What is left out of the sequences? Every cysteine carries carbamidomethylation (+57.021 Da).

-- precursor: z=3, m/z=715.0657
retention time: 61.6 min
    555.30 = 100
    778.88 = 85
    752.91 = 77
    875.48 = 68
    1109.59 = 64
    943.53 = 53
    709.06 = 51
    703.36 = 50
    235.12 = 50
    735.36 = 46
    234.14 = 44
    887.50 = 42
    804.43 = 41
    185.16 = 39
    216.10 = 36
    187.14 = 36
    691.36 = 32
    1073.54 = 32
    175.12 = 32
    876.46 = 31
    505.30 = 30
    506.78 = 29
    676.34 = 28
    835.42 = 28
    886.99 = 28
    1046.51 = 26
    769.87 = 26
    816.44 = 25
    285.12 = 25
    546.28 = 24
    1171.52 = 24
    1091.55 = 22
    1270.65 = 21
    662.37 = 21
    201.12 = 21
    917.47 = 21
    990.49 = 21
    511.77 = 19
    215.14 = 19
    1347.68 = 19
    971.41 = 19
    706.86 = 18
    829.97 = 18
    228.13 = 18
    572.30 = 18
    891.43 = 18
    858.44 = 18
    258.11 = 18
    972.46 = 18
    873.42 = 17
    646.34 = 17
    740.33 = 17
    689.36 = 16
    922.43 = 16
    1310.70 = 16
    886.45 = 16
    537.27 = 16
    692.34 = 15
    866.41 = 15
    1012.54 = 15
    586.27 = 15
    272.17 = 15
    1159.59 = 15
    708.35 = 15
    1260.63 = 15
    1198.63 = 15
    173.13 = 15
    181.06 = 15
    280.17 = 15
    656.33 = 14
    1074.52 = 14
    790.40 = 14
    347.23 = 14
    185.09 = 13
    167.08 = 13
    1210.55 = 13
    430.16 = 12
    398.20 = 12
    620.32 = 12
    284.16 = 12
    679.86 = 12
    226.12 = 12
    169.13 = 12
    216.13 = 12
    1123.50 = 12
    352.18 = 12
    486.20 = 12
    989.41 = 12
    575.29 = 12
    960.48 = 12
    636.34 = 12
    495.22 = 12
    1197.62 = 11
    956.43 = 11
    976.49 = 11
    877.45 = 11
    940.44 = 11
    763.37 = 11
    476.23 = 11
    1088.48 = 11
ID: QEINYTRPVIILGPMKDR
Reliability: fairly confident, 90%
PTMs: none
Elemental formula: C95H159N27O27S
Calculated mass: 2142.1619 Da
Error: +6.2 ppm
Cleavages seen: 7 of 17
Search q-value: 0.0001
Precursor neutral mass: 2142.175 Da
Stretches of unproven order: Q1-E2, Y5-I11, P14-D17
Peaks accounted for:
- y16++, 943.53
- precursor-H2O+++, 709.06
- y6, 703.36
- y15++ isotope, 887.50
- y1, 175.12
- y15++, 886.99
- y7, 816.44
- y14++, 829.97
- b2, 258.11
- y5, 646.34
- b11-NH3, 1310.70
- b10-NH3 isotope, 1198.63
- y6++, 352.18
- b10-NH3, 1197.62

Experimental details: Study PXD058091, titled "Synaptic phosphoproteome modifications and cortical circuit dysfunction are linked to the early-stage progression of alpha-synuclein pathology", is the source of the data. Sample organism: Mus musculus. Sample conditions: strain: C57; material: sensorimotor cortex homogenate; treatment: alpha-synuclein preformed fibrils; time: 3 months post-injection; extract: phosphopeptide enrichment (PolyMAC). The peptides result from digestion with trypsin. Instrument used: Orbitrap Fusion Lumos. Fragmentation used: HCD.